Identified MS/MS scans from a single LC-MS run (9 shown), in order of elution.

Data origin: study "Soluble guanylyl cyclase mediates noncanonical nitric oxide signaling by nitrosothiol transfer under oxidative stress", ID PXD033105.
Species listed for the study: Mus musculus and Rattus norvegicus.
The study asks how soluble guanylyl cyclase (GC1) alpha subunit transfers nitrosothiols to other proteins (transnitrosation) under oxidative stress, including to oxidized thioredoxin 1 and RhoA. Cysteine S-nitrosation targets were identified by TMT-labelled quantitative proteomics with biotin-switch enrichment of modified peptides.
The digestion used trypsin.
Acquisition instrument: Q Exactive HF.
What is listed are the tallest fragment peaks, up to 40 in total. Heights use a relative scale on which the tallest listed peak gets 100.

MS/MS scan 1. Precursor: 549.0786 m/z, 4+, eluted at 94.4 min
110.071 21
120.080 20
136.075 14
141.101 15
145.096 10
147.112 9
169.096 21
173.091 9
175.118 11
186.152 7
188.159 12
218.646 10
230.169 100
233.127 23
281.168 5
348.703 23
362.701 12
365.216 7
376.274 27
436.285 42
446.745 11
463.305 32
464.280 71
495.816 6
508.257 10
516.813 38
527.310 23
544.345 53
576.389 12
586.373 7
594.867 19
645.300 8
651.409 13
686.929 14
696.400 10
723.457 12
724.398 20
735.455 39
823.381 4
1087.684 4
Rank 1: [TMT6plex]-PHPYPALTPEQK[TMT6plex]K[TMT6plex] (0.99)
Order taken from the database: P1-H2, E10-K12
Annotated peaks:
- 110.071: imm H
- 136.075: imm Y
- 141.101: int(PA-CO)
- 169.096: int(PA)
- 230.169: whole tag
- 281.168: b3 2+
- 362.701: b4 2+
- 376.274: y1
- 436.285: a2
- 446.745: b6 2+
- 464.280: b2
- 495.816: y4 2+
- 544.345: y5 2+
- 594.867: y6 2+
- 651.409: y7 2+
- 686.929: y8 2+
- 696.400: a4
- 724.398: b4
- 735.455: y9 2+
- 1087.684: y5

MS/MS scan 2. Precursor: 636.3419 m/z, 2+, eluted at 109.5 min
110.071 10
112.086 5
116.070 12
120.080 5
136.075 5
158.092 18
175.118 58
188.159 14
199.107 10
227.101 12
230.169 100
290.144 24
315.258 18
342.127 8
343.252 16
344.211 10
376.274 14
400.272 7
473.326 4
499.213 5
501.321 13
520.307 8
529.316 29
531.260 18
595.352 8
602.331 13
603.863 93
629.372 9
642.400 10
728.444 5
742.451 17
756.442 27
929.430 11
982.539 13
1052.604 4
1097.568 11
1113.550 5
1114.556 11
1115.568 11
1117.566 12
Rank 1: [TMT6plex]-IGELNPEDR (0.99)
Protein: Sulfite oxidase, mitochondrial (Suox, Q07116)
Protein's organism: Rattus norvegicus
Order taken from the database: P6-E7
Annotated peaks:
- 112.086: imm R-NH3
- 158.092: y1-NH3
- 175.118: y1
- 230.169: whole tag
- 290.144: y2
- 315.258: a1
- 342.127: int(PED)
- 343.252: b1
- 400.272: b2
- 499.213: y4-NH3
- 501.321: a3
- 529.316: b3
- 642.400: b4
- 728.444: a5
- 756.442: b5
- 929.430: y8
- 982.539: b7
- 1097.568: b8

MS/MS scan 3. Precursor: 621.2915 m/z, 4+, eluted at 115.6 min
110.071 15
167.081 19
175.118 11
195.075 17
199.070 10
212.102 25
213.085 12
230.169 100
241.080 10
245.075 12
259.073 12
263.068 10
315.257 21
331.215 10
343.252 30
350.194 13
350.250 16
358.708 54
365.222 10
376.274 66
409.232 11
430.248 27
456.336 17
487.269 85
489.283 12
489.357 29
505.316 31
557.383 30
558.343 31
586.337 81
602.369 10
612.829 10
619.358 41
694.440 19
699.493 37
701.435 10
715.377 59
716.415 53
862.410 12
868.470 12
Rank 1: [TMT6plex]-EAGVEM[Oxidation]DDEEDLSTPNEK[TMT6plex] (0.99)
Order taken from the database: E1-A2, D7-S13
Annotated peaks:
- 212.102: int(PN)
- 230.169: whole tag
- 245.075: int(DE)
- 263.068: int(M[Oxidation]D)
- 331.215: a1
- 350.194: y4-NH3 2+
- 358.708: y4 2+
- 376.274: y1
- 409.232: y5 2+
- 430.248: b2
- 487.269: b3
- 505.316: y2
- 558.343: a4
- 586.337: b4
- 619.358: y3
- 715.377: b5
- 716.415: y4
- 862.410: b6

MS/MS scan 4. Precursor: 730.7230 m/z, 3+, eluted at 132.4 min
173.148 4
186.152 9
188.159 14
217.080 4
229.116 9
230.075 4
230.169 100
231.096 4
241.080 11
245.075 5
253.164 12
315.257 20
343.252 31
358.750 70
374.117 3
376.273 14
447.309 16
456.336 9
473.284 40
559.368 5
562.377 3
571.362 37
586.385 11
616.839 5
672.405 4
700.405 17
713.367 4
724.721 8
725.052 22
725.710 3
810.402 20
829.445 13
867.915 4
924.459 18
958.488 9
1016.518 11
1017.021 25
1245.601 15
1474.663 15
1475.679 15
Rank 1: [TMT6plex]-LLDEEEATDNDLRAK[TMT6plex] (0.99)
Order taken from the database: A7-D9, N10-D11, L12-R13
Annotated peaks:
- 217.080: int(TD)
- 229.116: int(LD)
- 230.075: int(DN)
- 230.169: whole tag
- 245.075: int(DE)
- 315.257: a1
- 343.252: b1
- 358.750: y4 2+
- 374.117: int(DEE)
- 376.273: y1
- 447.309: y2
- 456.336: b2
- 473.284: y6 2+
- 571.362: b3
- 586.385: y3-NH3
- 616.839: y9 2+
- 672.405: a4
- 700.405: b4
- 724.721: precursor-H2O 3+
- 725.052: precursor-NH3 3+
- 810.402: y12 2+
- 829.445: b5
- 867.915: y13 2+
- 924.459: y14 2+
- 958.488: b6
- 1245.601: b9
- 1474.663: b11
- 1475.679: b11 isotope

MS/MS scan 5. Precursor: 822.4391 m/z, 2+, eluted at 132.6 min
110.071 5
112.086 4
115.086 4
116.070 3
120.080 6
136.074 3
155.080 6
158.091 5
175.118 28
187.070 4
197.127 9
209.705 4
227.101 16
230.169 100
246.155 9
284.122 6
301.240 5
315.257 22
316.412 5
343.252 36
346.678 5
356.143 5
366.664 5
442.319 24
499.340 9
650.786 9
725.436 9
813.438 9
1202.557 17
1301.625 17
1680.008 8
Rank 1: [TMT6plex]-LVGPEEALSSGEAR (0.90)
Protein: Multifunctional procollagen lysine hydroxylase and glycosyltransferase LH3 (Plod3, Q5U367)
Protein's organism: Rattus norvegicus
Order taken from the database: P4-E5, E6-E12
Annotated peaks:
- 112.086: imm R-NH3
- 155.080: int(GP)
- 158.091: y1-NH3
- 175.118: y1
- 187.070: int(GE)
- 227.101: int(PE)
- 230.169: whole tag
- 246.155: y2
- 284.122: int(GPE)
- 315.257: a1
- 343.252: b1
- 356.143: int(PEE)
- 442.319: b2
- 499.340: b3
- 725.436: b5
- 813.438: precursor-H2O 2+
- 1202.557: y12
- 1301.625: y13

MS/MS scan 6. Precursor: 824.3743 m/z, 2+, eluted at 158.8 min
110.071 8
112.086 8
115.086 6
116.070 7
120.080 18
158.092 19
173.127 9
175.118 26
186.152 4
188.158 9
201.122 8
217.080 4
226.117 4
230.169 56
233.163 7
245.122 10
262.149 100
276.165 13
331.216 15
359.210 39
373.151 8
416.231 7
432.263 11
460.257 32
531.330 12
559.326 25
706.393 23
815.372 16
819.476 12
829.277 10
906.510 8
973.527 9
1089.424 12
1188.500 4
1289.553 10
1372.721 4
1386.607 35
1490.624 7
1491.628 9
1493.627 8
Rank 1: [TMT6plex]-ETVFLSC[Methylthio]SEDSR (0.99)
Protein: Methylosome protein WDR77 (Wdr77, Q4QR85)
Protein's organism: Rattus norvegicus
Order taken from the database: C7-D10
Annotated peaks:
- 112.086: imm R-NH3
- 120.080: imm F
- 158.092: y1-NH3
- 173.127: int(TV-CO)
- 175.118: y1
- 201.122: int(TV)
- 217.080: int(SE)
- 230.169: whole tag
- 245.122: y2-NH3
- 262.149: y2
- 331.216: a1
- 359.210: b1
- 432.263: a2
- 460.257: b2
- 531.330: a3
- 559.326: b3
- 706.393: b4
- 815.372: precursor-H2O 2+
- 819.476: b5
- 829.277: y7
- 906.510: b6
- 1089.424: y9
- 1188.500: y10
- 1289.553: y11
- 1386.607: b10

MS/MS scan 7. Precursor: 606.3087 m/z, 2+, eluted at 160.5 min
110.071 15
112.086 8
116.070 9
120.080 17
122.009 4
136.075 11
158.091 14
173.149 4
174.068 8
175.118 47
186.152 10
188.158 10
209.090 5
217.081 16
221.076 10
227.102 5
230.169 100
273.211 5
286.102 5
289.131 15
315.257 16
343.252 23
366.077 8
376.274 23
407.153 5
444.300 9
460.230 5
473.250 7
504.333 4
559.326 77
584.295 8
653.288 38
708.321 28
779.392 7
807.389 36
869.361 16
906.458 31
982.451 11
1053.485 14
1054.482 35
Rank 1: [TMT6plex]-LTDC[Methylthio]VVMR (0.99)
Order taken from the database: none
Annotated peaks:
- 112.086: imm R-NH3
- 158.091: y1-NH3
- 175.118: y1
- 217.081: int(TD)
- 230.169: whole tag
- 289.131: y2-NH3
- 315.257: a1
- 343.252: b1
- 366.077: int(TDC[Methylthio])
- 444.300: b2
- 559.326: b3
- 653.288: y5
- 708.321: b4
- 779.392: a5
- 807.389: b5
- 869.361: y7
- 906.458: b6

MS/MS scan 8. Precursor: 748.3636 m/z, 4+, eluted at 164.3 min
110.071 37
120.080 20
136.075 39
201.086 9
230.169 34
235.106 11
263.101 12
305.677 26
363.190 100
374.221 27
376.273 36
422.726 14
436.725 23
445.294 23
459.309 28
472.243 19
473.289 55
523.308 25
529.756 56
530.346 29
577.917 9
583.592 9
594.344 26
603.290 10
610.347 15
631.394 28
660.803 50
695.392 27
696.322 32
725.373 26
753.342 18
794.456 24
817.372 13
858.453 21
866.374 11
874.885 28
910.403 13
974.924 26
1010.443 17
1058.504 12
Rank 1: [TMT6plex]-GSVHDFADFDANQDAEALYTAM[Oxidation]K[TMT6plex] (0.90)
Order taken from the database: G1-S2
Annotated peaks:
- 110.071: imm H
- 120.080: imm F
- 136.075: imm Y
- 201.086: int(AE)
- 230.169: whole tag
- 235.106: int(DF-CO)
- 263.101: int(DF)
- 305.677: b4 2+
- 363.190: b5 2+
- 374.221: b2
- 376.273: y1
- 436.725: b6 2+
- 445.294: a3
- 459.309: y2-CH4SO
- 472.243: b7 2+
- 473.289: b3
- 523.308: y2
- 529.756: b8 2+
- 530.346: y3-CH4SO
- 594.344: y3
- 603.290: b9 2+
- 610.347: b4
- 631.394: y4-CH4SO
- 660.803: b10 2+
- 695.392: y4
- 696.322: b11 2+
- 725.373: b5
- 753.342: b12 2+
- 794.456: y5-CH4SO
- 817.372: b13 2+
- 858.453: y5
- 866.374: b14-NH3 2+
- 874.885: b14 2+
- 910.403: b15 2+
- 974.924: b16 2+
- 1010.443: b17 2+
- 1058.504: b8

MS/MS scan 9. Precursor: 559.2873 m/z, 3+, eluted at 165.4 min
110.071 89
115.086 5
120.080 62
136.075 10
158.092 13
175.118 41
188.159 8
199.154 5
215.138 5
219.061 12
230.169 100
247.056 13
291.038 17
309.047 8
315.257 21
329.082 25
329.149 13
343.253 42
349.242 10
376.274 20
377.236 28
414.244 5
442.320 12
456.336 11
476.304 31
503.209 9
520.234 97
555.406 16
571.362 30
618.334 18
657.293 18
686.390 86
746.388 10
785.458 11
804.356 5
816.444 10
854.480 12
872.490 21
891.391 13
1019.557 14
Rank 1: [TMT6plex]-LLDDVSFHPC[Methylthio]VR (0.99)
Order taken from the database: P9-V11
Annotated peaks:
- 110.071: imm H
- 120.080: imm F
- 158.092: y1-NH3
- 175.118: y1
- 219.061: int(PC[Methylthio]-CO)
- 230.169: whole tag
- 247.056: int(PC[Methylthio])
- 315.257: a1
- 329.149: y5 2+
- 343.253: b1
- 456.336: b2
- 503.209: y4-NH3
- 520.234: y4
- 571.362: b3
- 618.334: b9-H2O 2+
- 657.293: y5
- 686.390: b4
- 785.458: b5
- 804.356: y6
- 854.480: b6-H2O
- 872.490: b6
- 891.391: y7
- 1019.557: b7